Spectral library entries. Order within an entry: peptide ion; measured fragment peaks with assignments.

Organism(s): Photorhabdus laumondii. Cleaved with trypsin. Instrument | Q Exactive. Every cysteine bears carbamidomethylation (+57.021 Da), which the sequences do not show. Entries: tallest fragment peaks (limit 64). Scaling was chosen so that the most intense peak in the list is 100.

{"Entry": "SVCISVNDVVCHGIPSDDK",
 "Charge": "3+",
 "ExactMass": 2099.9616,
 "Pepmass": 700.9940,
 "peak_mz": [773.427, 159.113, 561.252, 246.127, 872.496, 691.873, 973.543, 821.381, 347.139, 187.108, 494.225, 1201.655, 315.130, 262.140, 1081.512, 546.300, 645.369, 1127.516, 512.237, 433.215, 728.329, 1028.443, 256.129, 716.404, 274.122, 200.103, 731.358, 877.922, 1086.630, 957.941, 172.108, 428.213, 868.417, 147.113, 297.120, 383.192, 511.253, 777.865, 416.180, 298.101, 361.154, 593.294, 683.366, 497.234, 155.082, 1194.587, 1455.648, 1354.626, 329.148, 610.319, 343.143, 529.264, 231.062, 410.202, 543.241, 411.185, 415.146, 515.246, 682.869, 895.409, 346.183, 836.976, 703.403, 1641.768],
 "relInt": [100, 75, 73, 52, 51, 50, 47, 44, 31, 26, 25, 23, 23, 20, 18, 18, 16, 16, 16, 16, 15, 14, 14, 13, 13, 12, 12, 12, 11, 11, 11, 10, 10, 10, 10, 10, 9, 9, 8, 8, 8, 7, 7, 7, 7, 7, 7, 7, 7, 7, 6, 6, 6, 6, 6, 6, 6, 6, 5, 5, 5, 5, 5, 5],
 "ann": ["", "a2", "y5", "", "", "", "", "y15²⁺", "b3", "b2", "", "", "", "y2", "", "", "", "y10", "", "", "y13²⁺", "y9", "", "", "", "", "y7", "y16²⁺", "", "y17²⁺", "", "", "y8", "y1", "", "", "", "y14²⁺", "int. SVND", "", "int. CIS", "", "", "", "", "", "y13", "", "int. VND", "", "int. CIS-H2O", "", "", "", "y5-H2O", "", "int. PSDD", "", "", "", "", "", "", "y15"]}
Confidence: very strong, 99%

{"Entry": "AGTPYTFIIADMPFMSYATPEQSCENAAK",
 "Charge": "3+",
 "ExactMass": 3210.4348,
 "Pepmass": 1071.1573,
 "peak_mz": [1133.491, 1234.539, 567.249, 1305.573, 833.422, 1281.621, 1150.578, 779.334, 851.432, 720.337, 907.391, 964.517, 445.191, 1555.667, 617.773, 245.129, 1263.609, 946.510, 1116.465, 1468.643, 622.323, 738.347, 780.327, 1036.417, 692.303, 1115.467, 1475.791, 1287.559, 376.169, 735.413, 1525.737, 362.171, 355.161, 916.344, 463.199, 921.472, 573.267, 1035.553, 227.103, 403.233, 509.242, 344.162, 1307.557, 1132.568, 1537.658, 956.914, 798.350, 1017.565, 1052.516, 532.276, 890.355, 1725.810, 1062.553, 289.187, 697.301, 233.129, 845.305, 223.108, 251.102, 987.384, 1211.590, 591.277, 689.839, 1553.816],
 "relInt": [100, 36, 30, 23, 16, 15, 14, 13, 11, 11, 10, 10, 9, 9, 9, 8, 8, 8, 8, 7, 7, 6, 6, 6, 6, 5, 5, 5, 5, 5, 5, 5, 5, 5, 5, 5, 4, 4, 4, 4, 4, 4, 4, 4, 4, 4, 4, 3, 3, 3, 3, 3, 3, 3, 3, 3, 3, 3, 3, 3, 3, 3, 3, 3],
 "ann": ["y10", "y11", "y10²⁺", "y12", "b8-H2O", "b12", "b11", "y7", "b8", "b7-H2O", "y8", "b9", "y8-H2O²⁺", "y14", "y11²⁺", "int. PF", "b12-H2O", "b9-H2O", "y10-NH3", "y13", "int. PYTFI", "b7", "y7+i", "", "y6", "y10-H2O", "", "y12-H2O", "int. MPF", "int. PYTFII", "b14", "int. TPY", "int. PEQ", "", "int. PFMS", "", "b6-H2O", "b10", "int. PE", "y4", "int. PYTF", "int. TPY-H2O", "", "b11-H2O", "y14-H2O", "y17-H2O²⁺", "", "", "", "y5", "", "b16-H2O", "", "y3", "int. PFMSYA", "", "", "int. SY-CO", "int. SY", "", "", "b6", "", ""]}
Confidence: very strong, 99%

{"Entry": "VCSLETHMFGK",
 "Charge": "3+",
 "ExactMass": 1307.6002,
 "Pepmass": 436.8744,
 "peak_mz": [173.129, 117.103, 849.392, 204.135, 133.043, 720.350, 129.103, 482.244, 351.203, 110.072, 147.113, 248.070, 220.075, 201.124, 525.258, 962.479, 605.273, 619.302, 260.107, 143.118, 130.087, 481.743, 157.061, 243.080, 120.081, 232.112, 102.056, 343.143, 596.763, 416.196, 831.380, 1049.506, 186.124, 596.269, 360.679, 361.150, 215.140, 246.182, 230.060, 499.196, 370.155, 239.114, 368.156, 159.077, 425.199, 244.165, 646.267, 187.144, 185.166, 175.120, 516.254, 141.067, 859.343, 269.108, 728.303, 187.072, 622.331, 252.135, 568.272, 330.171, 659.338, 243.133, 700.316, 169.098],
 "relInt": [100, 65, 57, 41, 41, 41, 40, 35, 32, 31, 30, 30, 30, 28, 26, 24, 23, 21, 21, 19, 19, 18, 17, 17, 17, 16, 16, 15, 15, 14, 14, 13, 12, 12, 11, 11, 11, 10, 9, 9, 9, 9, 9, 9, 9, 8, 8, 8, 8, 8, 8, 7, 7, 7, 6, 6, 6, 6, 6, 6, 6, 6, 5, 5],
 "ann": ["int. SL-CO", "", "y7", "y2", "imm(C(cam))", "y6", "y1-H2O", "y4", "y3", "imm(H)", "y1", "int. CS", "int. CS-CO", "int. SL", "y9²⁺", "y8", "y10²⁺", "y5", "b2", "", "y1-NH3", "y8²⁺", "", "", "imm(F)", "a2", "imm(E)", "int. CSL-H2O", "y10-NH3²⁺", "y7-H2O²⁺", "y7-H2O", "y9", "y2-H2O", "y10-H2O²⁺", "y6²⁺", "int. CSL", "int. LE-CO", "", "int. CS-H2O", "int. ETHM", "int. THM", "int. TH", "int. ETH", "", "y7²⁺", "", "", "", "", "", "y9-H2O²⁺", "", "", "int. HM", "", "", "", "", "", "int. SLE", "", "int. LE", "", ""]}
Confidence: very strong, 99%